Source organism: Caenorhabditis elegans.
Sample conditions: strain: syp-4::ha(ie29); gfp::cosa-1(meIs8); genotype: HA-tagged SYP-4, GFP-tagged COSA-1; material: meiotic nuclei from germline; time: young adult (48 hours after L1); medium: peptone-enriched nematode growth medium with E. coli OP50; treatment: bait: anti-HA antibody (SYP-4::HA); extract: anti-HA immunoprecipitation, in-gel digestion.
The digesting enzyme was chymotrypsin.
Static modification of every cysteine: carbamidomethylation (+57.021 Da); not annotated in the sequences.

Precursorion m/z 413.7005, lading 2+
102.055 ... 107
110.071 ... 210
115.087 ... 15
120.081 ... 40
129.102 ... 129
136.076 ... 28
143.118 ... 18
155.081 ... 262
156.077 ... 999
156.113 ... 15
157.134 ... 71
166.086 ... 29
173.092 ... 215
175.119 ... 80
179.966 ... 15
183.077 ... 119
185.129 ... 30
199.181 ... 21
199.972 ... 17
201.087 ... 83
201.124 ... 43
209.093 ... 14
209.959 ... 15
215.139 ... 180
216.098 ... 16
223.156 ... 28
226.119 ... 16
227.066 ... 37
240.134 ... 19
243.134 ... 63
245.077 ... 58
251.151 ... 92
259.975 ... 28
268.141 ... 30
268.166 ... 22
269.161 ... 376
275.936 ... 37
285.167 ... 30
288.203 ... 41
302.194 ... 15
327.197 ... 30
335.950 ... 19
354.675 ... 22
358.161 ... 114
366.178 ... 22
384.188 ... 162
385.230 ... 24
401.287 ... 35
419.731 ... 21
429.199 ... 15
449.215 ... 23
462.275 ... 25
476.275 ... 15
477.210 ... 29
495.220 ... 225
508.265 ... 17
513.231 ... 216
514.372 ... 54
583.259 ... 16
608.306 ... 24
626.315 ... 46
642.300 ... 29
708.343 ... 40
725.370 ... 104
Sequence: EALEDLH, probability 0.99
Modified residues: none
Calculated mass: 825.3868 Da
Precursor mass error: -0.5 ppm
Bond coverage: 5 of 6
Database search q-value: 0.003
Observed mass: 825.386 Da
Order not fixed by the main ion series: E1-A2
Ions assigned:
a1	102.055
immonium H	110.071
y1	156.077
int. AL-CO	157.134
a2	173.092
b2-H2O	183.077
int. AL	185.129
b2	201.087
int. LE-CO	215.139
int. ED-H2O	227.066
int. LE	243.134
int. ED	245.077
y2-H2O	251.151
y2	269.161
int. LED	358.161
y3-H2O	366.178
y3	384.188
int. ALED	429.199
y4-H2O	495.220
y4	513.231
y5-H2O	608.306
y5	626.315